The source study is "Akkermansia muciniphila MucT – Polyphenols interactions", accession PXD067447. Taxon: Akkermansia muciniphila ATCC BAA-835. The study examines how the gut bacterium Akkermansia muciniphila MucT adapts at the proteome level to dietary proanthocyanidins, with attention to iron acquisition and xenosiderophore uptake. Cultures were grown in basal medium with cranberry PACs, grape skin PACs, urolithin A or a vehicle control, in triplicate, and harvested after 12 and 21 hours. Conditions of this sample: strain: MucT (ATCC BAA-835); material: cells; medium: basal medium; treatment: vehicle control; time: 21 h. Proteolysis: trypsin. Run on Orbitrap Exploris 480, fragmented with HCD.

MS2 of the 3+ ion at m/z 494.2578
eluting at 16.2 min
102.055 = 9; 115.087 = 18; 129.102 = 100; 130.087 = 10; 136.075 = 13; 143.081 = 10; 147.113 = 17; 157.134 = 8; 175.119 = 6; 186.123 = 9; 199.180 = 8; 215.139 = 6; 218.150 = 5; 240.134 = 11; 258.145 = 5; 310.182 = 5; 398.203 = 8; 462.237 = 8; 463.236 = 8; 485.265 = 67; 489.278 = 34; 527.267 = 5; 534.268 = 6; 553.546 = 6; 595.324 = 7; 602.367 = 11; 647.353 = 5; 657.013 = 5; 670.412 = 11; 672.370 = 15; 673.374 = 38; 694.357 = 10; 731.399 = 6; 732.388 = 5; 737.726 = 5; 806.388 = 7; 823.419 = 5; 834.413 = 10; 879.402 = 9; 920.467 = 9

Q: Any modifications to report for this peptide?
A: No modifications to list.

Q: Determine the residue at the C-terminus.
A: Arginine [R].

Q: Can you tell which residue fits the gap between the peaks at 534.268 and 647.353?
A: A residue mass of 113.084, that of leucine or isoleucine (L/I), matches the observed gap of 113.085.

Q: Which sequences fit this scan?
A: AGYKNICEIGKER
Probability correct: 99%
Alternatives: none in contention

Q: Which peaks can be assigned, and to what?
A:
489.278: y4
136.075: imm Y
602.367: y5
834.413: y7
102.055: imm E
879.402: b8
595.324: y10++
534.268: b5
731.399: y6
175.119: y1
647.353: b6

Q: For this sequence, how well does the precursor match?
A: Computed m/z 494.2574, giving +0.8 ppm error.